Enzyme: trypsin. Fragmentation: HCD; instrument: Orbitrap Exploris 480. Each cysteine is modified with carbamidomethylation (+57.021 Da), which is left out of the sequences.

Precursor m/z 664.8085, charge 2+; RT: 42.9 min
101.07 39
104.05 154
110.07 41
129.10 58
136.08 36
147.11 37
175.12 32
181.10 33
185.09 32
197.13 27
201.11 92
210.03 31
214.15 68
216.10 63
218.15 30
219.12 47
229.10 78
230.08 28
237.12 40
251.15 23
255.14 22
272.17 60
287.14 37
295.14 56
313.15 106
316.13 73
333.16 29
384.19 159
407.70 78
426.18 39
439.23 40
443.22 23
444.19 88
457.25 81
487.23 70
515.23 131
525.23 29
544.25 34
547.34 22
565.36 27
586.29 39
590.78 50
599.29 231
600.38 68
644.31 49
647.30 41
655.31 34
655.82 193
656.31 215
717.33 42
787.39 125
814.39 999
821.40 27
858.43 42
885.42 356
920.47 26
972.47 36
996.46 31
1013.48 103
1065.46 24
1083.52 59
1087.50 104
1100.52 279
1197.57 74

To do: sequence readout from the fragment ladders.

Precursor neutral mass is 1327.602 Da (m/z 664.8085, charge state 2+).

The y-ion series, read from the C-terminus, with a start of 19.018 (water plus a proton):
y1 175.12: +156.10 = R
y2 272.17: +97.05 = P
y4 457.25: +185.08 = a gap that may be A + N, or G + Q (this step gives no order)
y5 586.29: +129.04 = E
y6 717.33: +131.04 = M
y7 814.39: +97.06 = P
y8 885.42: +71.03 = A
y9 1013.48: +128.06 = Q
y10 1100.52: +87.04 = S
y11 1197.57: +97.05 = P
Subtract the last y ion from the whole peptide (MH+): 131.04 = M

The b ions, taken from the N-terminus, build up from a proton (1.007):
b2 229.10: +228.09 = a gap that may be D + L/I, or E + V, or M + P, or N + N (this step gives no order)
b3 316.13: +87.03 = S
b4 444.19: +128.06 = Q
b5 515.23: +71.04 = A

Reading, N- to C-terminus: MPSQAPME<185.08>PR (unresolved stretches are given as masses).

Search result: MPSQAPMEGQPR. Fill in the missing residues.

GQ accounts for the 185.08 gap (calc. 185.080).
Peptide mass: 1327.601 Da (calculated).

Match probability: 0.99
Ions assigned: [(101.07, "imm. Q"), (104.05, "imm. M"), (175.12, "y1"), (185.09, "int(PS)"), (201.11, "a2"), (216.10, "int(SQ)"), (229.10, "b2"), (255.14, "y2-NH3"), (272.17, "y2"), (287.14, "int(SQA)"), (295.14, "int(PSQ-H2O)"), (313.15, "int(PSQ)"), (316.13, "b3"), (384.19, "int(PSQA)"), (407.70, "y7^2"), (426.18, "b4-H2O"), (443.22, "y8^2"), (444.19, "b4"), (457.25, "y4"), (487.23, "a5"), (515.23, "b5"), (586.29, "y5"), (590.78, "y11-NH3^2"), (599.29, "y11^2"), (717.33, "y6"), (814.39, "y7"), (885.42, "y8"), (996.46, "y9-NH3"), (1013.48, "y9"), (1100.52, "y10"), (1197.57, "y11")]